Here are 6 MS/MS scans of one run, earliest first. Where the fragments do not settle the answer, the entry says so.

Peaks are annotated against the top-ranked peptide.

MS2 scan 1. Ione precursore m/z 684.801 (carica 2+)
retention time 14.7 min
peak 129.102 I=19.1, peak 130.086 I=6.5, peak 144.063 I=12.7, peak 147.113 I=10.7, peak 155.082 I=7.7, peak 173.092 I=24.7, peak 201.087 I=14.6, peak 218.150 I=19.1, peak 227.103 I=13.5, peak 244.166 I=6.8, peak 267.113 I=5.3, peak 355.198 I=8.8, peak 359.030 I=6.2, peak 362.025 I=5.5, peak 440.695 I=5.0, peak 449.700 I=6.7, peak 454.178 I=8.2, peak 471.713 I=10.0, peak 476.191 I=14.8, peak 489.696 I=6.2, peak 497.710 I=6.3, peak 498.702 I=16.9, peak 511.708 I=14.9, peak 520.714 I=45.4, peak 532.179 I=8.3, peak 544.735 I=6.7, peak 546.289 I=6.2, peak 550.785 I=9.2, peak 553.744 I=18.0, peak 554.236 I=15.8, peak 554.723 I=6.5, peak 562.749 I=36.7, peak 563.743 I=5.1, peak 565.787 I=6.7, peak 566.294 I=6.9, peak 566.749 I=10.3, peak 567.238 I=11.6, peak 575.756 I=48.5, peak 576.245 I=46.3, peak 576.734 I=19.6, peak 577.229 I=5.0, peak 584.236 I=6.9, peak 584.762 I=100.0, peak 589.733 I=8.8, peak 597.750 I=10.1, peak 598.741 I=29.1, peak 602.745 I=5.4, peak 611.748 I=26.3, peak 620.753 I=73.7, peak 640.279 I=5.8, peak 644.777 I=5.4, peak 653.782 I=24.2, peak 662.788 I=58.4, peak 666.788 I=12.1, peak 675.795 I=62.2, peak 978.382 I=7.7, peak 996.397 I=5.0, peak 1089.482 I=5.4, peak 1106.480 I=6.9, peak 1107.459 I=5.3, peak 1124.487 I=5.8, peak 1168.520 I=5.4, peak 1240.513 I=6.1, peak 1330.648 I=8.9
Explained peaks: 147.113 y1 +K, 218.150 y2 +A, 546.289 y6, 471.713 y9²⁺ +KTE(ca), 1168.520 y11 +PE, 584.762 y11²⁺, 201.087 b2 +AE, 476.191 b9²⁺, 511.708 b10²⁺ +A, 611.748 b12²⁺ +EA, 129.102 y1-H2O, 130.086 y1-NH3, 575.756 y11-H2O²⁺, 576.245 y11-NH3²⁺, 640.279 y12-H2O²⁺, 602.745 b12-H2O²⁺, 173.092 a2, 675.795 parent-H2O²⁺, 227.103 int EP, 355.198 int PEK
Assignment: AEPEKTEGAAEAK with a calcium ion in place of two protons (+37.947 Da); the site is not settled
Confidence: 0.90
Species: Homo sapiens
Precursor neutral mass: 1367.587 Da

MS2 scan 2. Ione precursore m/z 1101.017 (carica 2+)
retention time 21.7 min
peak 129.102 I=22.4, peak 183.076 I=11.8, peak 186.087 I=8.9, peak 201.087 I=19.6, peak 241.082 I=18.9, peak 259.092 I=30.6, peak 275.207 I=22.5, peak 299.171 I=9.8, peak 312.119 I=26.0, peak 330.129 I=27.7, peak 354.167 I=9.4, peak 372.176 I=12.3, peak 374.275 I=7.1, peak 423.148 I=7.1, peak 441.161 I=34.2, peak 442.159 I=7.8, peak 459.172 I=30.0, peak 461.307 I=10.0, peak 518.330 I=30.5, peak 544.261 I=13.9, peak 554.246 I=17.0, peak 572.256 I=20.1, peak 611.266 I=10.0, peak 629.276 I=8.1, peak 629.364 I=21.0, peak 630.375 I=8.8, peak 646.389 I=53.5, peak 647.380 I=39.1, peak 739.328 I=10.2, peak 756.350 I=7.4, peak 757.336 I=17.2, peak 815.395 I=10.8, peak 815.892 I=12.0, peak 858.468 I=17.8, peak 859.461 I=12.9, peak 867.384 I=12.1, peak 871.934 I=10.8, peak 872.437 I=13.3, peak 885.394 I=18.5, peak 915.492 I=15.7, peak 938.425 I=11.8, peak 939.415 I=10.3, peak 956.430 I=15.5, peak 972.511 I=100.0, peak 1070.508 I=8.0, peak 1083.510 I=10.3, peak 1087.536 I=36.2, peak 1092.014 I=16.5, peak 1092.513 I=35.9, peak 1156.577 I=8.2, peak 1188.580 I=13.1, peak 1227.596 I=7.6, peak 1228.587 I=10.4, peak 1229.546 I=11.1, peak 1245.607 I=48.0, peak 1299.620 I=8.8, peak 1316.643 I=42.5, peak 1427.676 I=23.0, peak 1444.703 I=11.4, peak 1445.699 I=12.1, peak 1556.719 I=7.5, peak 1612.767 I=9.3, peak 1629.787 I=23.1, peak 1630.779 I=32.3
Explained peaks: 275.207 y2 +KK, 374.275 y3 +V, 461.307 y4 +S, 518.330 y5 +G, 646.389 y6 +Q, 858.468 y8 +PD, 915.492 y9 +G, 972.511 y10 +G, 1087.536 y11 +N(deam), 1188.580 y12 +T, 1245.607 y13 +G, 1316.643 y14 +A, 1444.703 y15 +Q, 1629.787 y17 +GQ, 815.395 y17²⁺, 871.934 y18²⁺ +L, 201.087 b2 +EA, 330.129 b3 +E, 459.172 b4 +E, 572.256 b5 +L, 629.276 b6 +G, 757.336 b7 +Q, 885.394 b8 +Q, 956.430 b9 +A, 129.102 y1-H2O, 629.364 y6-NH3, 1070.508 y11-NH3, 1227.596 y13-H2O, 1228.587 y13-NH3, 1299.620 y14-NH3, 1427.676 y15-NH3, 1612.767 y17-NH3, 183.076 b2-H2O, 312.119 b3-H2O, 441.161 b4-H2O, 554.246 b5-H2O, 611.266 b6-H2O, 739.328 b7-H2O, 867.384 b8-H2O, 938.425 b9-H2O, 544.261 a5, 1092.014 parent-H2O²⁺, 1092.513 parent-NH3²⁺, 186.087 int GQ, 241.082 int EE-H2O, 259.092 int EE, 299.171 int LGQ, 354.167 int EEL-H2O, 372.176 int EEL, 815.892 y17²⁺ M+1, 872.437 y18²⁺ M+1, 1445.699 y15 M+1, 1630.779 y17 M+1
Assignment: EAEELGQQAGTN(deam)GGPDQGSVKK
Confidence: 0.99
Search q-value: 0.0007
Species: Homo sapiens
Precursor neutral mass: 2200.019 Da
Residues whose order the peaks leave open: E1-A2, P15-D16

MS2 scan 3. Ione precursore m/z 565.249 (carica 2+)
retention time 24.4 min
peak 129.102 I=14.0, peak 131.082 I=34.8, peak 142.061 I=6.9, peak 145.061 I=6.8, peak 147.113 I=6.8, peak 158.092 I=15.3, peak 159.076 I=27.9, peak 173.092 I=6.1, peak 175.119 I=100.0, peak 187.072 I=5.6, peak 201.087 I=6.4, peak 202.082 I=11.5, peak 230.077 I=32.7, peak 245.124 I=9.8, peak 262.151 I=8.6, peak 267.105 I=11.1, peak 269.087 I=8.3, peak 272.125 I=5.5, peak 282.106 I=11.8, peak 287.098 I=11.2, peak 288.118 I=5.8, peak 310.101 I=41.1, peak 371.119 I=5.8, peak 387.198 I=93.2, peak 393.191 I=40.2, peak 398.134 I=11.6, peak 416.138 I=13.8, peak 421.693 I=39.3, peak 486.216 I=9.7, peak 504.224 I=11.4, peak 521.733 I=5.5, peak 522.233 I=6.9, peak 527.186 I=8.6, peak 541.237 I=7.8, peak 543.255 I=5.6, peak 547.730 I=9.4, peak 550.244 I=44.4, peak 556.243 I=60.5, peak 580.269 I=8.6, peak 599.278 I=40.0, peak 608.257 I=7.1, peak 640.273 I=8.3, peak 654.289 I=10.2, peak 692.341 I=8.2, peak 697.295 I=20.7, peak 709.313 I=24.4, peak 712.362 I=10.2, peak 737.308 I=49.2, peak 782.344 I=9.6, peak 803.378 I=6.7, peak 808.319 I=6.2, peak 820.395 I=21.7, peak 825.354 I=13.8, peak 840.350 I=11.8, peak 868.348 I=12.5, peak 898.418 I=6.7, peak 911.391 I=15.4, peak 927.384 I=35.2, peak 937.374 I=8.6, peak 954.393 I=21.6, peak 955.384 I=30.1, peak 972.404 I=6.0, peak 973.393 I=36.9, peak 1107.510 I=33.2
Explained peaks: 175.119 y1 +R, 262.151 y2 +S, 393.191 y3 +M, 522.233 y4 +E, 692.341 y6 +GL, 820.395 y7 +Q, 486.216 y8²⁺ +E(na), 521.733 y9²⁺ +A, 159.076 b2 +SA, 310.101 b3 +E(na), 737.308 b7, 868.348 b8 +M, 955.384 b9 +S, 158.092 y1-NH3, 245.124 y2-NH3, 504.224 y4-H2O, 803.378 y7-NH3, 954.393 y8-NH3, 937.374 b9-H2O, 131.082 a2, 282.106 a3, 709.313 a7, 840.350 a8, 927.384 a9, 556.243 parent-H2O²⁺
Assignment: SAEQGLEMSR with a sodium ion in place of a proton (+21.982 Da) (unlocalised)
Confidence: 0.90
Species: Homo sapiens
Precursor neutral mass: 1128.483 Da

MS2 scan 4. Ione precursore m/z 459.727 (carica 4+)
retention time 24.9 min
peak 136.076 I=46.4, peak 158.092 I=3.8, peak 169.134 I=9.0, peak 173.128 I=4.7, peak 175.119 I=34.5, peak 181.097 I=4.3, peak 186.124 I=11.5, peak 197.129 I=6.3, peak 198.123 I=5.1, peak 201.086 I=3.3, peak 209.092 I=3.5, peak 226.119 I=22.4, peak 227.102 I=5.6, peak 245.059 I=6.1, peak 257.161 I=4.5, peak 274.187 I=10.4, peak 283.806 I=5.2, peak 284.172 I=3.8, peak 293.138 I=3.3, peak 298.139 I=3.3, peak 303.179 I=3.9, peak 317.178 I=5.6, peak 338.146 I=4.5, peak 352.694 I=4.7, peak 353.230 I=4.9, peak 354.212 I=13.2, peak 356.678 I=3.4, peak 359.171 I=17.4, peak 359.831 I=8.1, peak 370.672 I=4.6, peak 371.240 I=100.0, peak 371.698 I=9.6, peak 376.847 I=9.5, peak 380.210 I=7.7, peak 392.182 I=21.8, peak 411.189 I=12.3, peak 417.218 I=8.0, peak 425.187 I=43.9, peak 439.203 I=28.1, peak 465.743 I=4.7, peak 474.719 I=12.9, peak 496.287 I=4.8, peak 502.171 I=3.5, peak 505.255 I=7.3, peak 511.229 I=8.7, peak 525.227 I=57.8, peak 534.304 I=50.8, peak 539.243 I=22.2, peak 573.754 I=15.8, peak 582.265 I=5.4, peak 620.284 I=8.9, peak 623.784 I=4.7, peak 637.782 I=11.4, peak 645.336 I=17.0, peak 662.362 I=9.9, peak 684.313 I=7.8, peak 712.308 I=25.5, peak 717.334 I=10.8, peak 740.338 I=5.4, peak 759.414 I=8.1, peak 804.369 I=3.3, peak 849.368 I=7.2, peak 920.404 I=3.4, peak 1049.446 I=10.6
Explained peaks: 175.119 y1 +R, 274.187 y2 +V, 371.240 y3 +P, 186.124 y3²⁺, 534.304 y4 +Y, 662.362 y5 +Q, 759.414 y6 +P, 380.210 y6²⁺, 245.059 b2 +M(ox)D(-h2o), 740.338 b6, 370.672 b6²⁺, 439.203 b7²⁺ +H, 293.138 b7³⁺, 474.719 b8²⁺ +A, 539.243 b9²⁺ +E, 359.831 b9³⁺, 392.182 b10³⁺ +P, 158.092 y1-NH3, 257.161 y2-NH3, 353.230 y3-H2O, 354.212 y3-NH3, 645.336 y5-NH3, 371.698 y6-NH3²⁺, 169.134 int PV-CO, 197.129 int PV, 198.123 int PQ-CO, 201.086 int AE, 209.092 int EP-H2O, 226.119 int PQ, 227.102 int EP, 298.139 int AEP, 338.146 int HAE, 496.287 int ERPI, 136.076 immonium Y
Assignment: M(ox)D(-h2o)ERPIHAEPQYPVR
Confidence: 0.70
Not ruled out: M(ox)DE(-h2o)RPIHAEPQYPVR 0.15; MD(-h2o)ERP(ox)IHAEPQYPVR 0.05
The site of the modification is ambiguous.
Species: Homo sapiens
Precursor neutral mass: 1834.879 Da

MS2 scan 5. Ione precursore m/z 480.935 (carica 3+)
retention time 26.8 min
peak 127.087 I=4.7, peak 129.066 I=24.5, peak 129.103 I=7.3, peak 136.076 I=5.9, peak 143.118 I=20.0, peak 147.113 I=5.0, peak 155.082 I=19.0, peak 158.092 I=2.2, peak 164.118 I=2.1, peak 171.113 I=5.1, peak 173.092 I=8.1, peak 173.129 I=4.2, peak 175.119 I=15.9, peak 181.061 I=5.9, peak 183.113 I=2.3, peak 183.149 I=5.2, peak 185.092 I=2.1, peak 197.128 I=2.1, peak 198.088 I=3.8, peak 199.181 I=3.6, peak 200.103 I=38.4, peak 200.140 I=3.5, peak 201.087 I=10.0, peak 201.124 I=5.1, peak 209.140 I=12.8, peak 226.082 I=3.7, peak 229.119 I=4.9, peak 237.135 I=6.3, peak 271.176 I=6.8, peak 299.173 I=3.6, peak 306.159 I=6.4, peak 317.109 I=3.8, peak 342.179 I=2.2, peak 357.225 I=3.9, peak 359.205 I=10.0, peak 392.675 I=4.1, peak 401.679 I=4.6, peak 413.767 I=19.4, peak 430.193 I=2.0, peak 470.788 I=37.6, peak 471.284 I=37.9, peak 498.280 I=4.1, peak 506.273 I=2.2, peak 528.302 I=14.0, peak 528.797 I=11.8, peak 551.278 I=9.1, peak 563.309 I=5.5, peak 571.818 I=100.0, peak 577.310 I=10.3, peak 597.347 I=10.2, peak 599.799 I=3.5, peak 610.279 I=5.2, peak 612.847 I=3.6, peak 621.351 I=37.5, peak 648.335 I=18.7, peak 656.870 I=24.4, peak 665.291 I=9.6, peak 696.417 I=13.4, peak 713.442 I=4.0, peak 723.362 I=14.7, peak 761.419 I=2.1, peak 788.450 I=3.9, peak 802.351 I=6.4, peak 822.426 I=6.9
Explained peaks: 175.119 y1 +R, 359.205 y3 +PS, 713.442 y6 +VVR, 357.225 y6²⁺, 413.767 y7²⁺ +I, 470.788 y8²⁺ +N, 528.302 y9²⁺ +N(deam), 571.818 y10²⁺ +S, 621.351 y11²⁺ +V, 656.870 y12²⁺ +A, 129.066 b2 +GA, 200.103 b3 +A, 299.173 b4 +V, 158.092 y1-NH3, 342.179 y3-NH3, 498.280 y4-NH3, 597.347 y5-NH3, 696.417 y6-NH3, 563.309 y10-NH3²⁺, 271.176 a4, 143.118 int AV-CO, 171.113 int AV, 185.092 int PS, 317.109 int SN(deam)N, 430.193 int SN(deam)NI
Assignment: GAAVSN(deam)NIVVRPSR
Confidence: 0.80
Not ruled out: GAAVSNN(deam)IVVRPSR 0.15
The site of the modification is ambiguous.
Species: Homo sapiens
Precursor neutral mass: 1439.783 Da

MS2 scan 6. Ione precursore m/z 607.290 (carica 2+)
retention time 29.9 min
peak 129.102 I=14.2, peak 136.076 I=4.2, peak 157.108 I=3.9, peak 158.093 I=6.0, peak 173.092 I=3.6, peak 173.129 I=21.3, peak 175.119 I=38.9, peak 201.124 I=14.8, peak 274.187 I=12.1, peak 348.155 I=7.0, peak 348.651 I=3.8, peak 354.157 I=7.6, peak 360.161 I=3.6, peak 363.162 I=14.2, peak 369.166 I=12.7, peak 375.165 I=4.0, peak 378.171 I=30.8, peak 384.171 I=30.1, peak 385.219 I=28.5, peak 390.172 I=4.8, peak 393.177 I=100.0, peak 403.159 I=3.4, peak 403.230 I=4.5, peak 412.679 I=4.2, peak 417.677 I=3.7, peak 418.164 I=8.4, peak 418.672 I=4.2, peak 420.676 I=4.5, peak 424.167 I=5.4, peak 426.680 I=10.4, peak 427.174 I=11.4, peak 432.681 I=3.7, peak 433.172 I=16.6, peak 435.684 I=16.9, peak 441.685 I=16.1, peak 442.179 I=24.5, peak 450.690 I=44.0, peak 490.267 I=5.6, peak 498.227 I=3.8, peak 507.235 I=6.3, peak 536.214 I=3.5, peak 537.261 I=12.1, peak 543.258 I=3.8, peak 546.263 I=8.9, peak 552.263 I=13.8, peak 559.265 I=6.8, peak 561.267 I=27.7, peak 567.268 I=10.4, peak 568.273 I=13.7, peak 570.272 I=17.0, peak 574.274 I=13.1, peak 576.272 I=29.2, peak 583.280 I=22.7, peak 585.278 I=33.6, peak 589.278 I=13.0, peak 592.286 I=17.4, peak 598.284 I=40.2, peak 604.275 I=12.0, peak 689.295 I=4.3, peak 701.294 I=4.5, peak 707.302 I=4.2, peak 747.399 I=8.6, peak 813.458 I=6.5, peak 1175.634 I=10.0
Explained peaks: 175.119 y1 +R, 274.187 y2 +V, 403.230 y3 +E, 490.267 y4 +S, 747.399 y7 +SGI, 450.690 y8²⁺ +D(ca), 507.235 y9²⁺ +L, 201.124 b2 +TV, 157.108 y1-H2O, 158.093 y1-NH3, 385.219 y3-H2O, 441.685 y8-H2O²⁺, 442.179 y8-NH3²⁺, 498.227 y9-H2O²⁺, 173.129 a2, 598.284 parent-H2O²⁺
Assignment: TVLDSGISEVR, carrying a calcium ion in place of two protons (+37.947 Da) at an undetermined site
Confidence: 0.90
Species: Homo sapiens
Precursor neutral mass: 1212.565 Da

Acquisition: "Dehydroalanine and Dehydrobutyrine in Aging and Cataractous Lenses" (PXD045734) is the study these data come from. The sample was obtained from Homo sapiens. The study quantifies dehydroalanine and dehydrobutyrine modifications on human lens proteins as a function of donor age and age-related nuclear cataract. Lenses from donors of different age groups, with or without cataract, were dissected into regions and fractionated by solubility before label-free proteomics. Experimental condition: material: lens fiber cells; extract: urea-insoluble fraction. Cleaved with trypsin. Instrument: Q Exactive; fragmentation: HCD.